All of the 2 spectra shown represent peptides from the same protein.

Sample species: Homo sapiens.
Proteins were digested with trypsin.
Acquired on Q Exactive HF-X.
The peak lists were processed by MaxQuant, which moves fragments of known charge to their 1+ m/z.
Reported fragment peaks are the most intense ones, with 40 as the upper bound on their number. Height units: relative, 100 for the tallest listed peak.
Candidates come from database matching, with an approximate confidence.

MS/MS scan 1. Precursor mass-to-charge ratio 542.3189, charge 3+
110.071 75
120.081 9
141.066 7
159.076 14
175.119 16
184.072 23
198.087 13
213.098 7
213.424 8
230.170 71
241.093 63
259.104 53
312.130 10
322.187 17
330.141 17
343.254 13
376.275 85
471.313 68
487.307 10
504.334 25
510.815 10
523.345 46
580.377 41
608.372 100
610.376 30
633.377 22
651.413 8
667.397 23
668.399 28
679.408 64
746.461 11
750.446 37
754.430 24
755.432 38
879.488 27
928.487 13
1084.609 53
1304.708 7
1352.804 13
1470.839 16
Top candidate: [TMT6plex]-LQHAAELEQK[TMT6plex] [0.99]
Explained peaks:
immonium H: 110.071
whole tag: 230.170
b1+: 343.254
y1+: 376.275
b2+: 471.313
y2-NH3+: 487.307
y2+: 504.334
a3+: 580.377
b3+: 608.372
y3+: 633.377
a4+: 651.413
b4+: 679.408
y4+: 746.461
b5+: 750.446
b6+: 879.488

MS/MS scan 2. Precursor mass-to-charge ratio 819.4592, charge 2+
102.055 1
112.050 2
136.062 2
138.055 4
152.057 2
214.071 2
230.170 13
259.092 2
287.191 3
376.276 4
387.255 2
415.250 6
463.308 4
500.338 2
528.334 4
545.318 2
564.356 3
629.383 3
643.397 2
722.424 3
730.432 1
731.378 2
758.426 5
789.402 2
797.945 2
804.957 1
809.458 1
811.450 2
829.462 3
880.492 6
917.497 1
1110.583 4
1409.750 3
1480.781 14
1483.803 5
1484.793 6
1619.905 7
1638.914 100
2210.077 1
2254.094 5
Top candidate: [TMT6plex]-GQLTEASSATSK[TMT6plex] [0.99]
Explained peaks:
immonium E: 102.055
whole tag: 230.170
b1+: 287.191
y1+: 376.276
a2+: 387.255
b2+: 415.250
y2+: 463.308
a3+: 500.338
b3+: 528.334
y3+: 564.356
b4+: 629.383
y5+: 722.424
a5+: 730.432
b5+: 758.426
y6+: 809.458
b6-H2O+: 811.450
b6+: 829.462
y7+: 880.492
y9+: 1110.583

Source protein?
Inositol 1,4,5-trisphosphate-gated calcium channel ITPR2 (ITPR2, Q14571).